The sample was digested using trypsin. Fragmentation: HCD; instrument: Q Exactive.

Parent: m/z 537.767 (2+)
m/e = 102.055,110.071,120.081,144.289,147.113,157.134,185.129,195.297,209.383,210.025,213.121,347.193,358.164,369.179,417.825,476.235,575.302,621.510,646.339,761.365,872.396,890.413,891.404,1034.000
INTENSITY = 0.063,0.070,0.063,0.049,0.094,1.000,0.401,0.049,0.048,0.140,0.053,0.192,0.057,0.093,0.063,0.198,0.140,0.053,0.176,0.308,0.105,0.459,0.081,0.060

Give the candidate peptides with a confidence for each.
- ALEDAVEAEK, probability 0.99

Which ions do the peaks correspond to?
102.06	E immonium
147.11	y1
157.13	a2
185.13	b2
347.19	y3
476.24	y4
575.30	y5
646.34	y6
761.37	y7
872.40	y8-H2O
890.41	y8

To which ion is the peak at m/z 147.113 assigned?
At m/z 147.113 the ion is y1, which denotes the last residue (K), charge 1+.

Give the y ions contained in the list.
y1, y3, y4, y5, y6, y7 and y8.